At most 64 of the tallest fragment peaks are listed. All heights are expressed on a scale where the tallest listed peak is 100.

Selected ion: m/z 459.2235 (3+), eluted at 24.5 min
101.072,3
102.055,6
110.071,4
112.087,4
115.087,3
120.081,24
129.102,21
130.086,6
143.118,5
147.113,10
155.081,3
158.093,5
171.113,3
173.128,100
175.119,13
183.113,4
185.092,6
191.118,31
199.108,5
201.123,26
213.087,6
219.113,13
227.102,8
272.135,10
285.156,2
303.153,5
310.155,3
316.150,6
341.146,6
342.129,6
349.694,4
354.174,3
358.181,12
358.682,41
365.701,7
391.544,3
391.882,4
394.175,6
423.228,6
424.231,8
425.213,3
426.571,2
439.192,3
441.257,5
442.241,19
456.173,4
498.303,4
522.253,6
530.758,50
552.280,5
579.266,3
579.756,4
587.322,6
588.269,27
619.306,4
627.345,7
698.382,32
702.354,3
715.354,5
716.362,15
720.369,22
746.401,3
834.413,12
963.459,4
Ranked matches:
- SLDPENPTKSC(+57.02)K | secure
Theoretical neutral mass: 1374.6449 Da
Mass error: +2.7 ppm
Explained intensity: 52%
Bonds covered: 7 of 11
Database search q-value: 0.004
Protein match: Large ribosomal subunit protein uL22 (RPL17, P18621)
Organism: Homo sapiens
Neutral mass: 1374.649 Da
Peptide ends: one end was not made by the enzyme
Interpreted peaks: immonium E (102.055), y1-H2O (129.102), y1-NH3 (130.086), y1 (147.113), internal PT-CO (171.113), a2 (173.128), b2-H2O (183.113), internal DP-CO (185.092), internal PT (199.108), b2 (201.123), internal DP (213.087), internal PE (227.102), b3 (316.150), internal PEN (341.146), internal DPE (342.129), y9³⁺ (354.174), y3 (394.175), internal DPEN (456.173), y9²⁺ (530.758), y10-H2O²⁺ (579.266), y10-NH3²⁺ (579.756), y10²⁺ (588.269), y6-H2O (702.354), y6 (720.369), y7 (834.413), y8 (963.459)

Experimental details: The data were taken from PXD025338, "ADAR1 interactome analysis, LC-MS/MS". organism=Homo sapiens. Sample conditions: strain: HEK-293T; material: cells. enzyme=trypsin. Instrument: Q Exactive (fragmentation by HCD).